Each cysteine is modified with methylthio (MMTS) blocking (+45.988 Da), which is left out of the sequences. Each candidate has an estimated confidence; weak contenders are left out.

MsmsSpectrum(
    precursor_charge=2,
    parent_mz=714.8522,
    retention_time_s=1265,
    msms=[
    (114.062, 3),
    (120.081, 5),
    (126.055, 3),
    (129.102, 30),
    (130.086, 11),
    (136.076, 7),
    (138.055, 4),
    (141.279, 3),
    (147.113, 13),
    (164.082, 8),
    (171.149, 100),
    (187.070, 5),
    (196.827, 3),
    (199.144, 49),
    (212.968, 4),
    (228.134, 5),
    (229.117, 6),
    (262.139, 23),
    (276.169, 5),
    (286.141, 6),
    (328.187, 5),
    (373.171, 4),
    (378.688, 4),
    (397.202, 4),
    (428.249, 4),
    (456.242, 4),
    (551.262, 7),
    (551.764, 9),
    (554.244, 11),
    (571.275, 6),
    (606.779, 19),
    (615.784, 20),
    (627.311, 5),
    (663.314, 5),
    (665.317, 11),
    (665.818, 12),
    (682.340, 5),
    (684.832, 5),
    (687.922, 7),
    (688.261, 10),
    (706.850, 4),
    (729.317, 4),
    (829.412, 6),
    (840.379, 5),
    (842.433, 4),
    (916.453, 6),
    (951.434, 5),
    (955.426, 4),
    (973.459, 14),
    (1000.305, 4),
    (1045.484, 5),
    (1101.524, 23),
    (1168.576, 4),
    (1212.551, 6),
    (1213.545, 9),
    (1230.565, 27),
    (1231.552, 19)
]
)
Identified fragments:
mz,ion
120.081,imm(F)
129.102,y1-18
130.086,y1-17
136.076,imm(Y)
147.113,y1
171.149,a2
187.070,int EG
199.144,b2
229.117,int VE
262.139,y2
276.169,int FK
286.141,int VEG
328.187,b3
373.171,y3-18
428.249,a5
456.242,b5
551.262,y10^2
551.764,y10^2+i
554.244,y4
606.779,y11-18^2
615.784,y11^2
665.317,y12^2
665.818,y12^2+i
682.340,y5
829.412,y6
973.459,y8
1101.524,y10
1212.551,y11-18
1213.545,y11-17
1230.565,y11
Peptide: VVEGAGSFKYEDK 99%
Precursor mass error: -2.4 ppm; Bonds covered: 9 of 12; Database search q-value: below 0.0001; Source protein: LOW QUALITY PROTEIN: apolipophorins-like (LOC103505251, A0A3Q0IJI9); Position in protein: 1730-1742; Order not fixed by the main ion series: G4-A5, G6-S7, Y10-E11

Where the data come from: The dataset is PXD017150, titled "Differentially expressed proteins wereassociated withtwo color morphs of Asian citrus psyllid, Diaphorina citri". The sample comes from Diaphorina citri. Peptides were produced with trypsin as the protease. The instrument in this experiment was Q Exactive.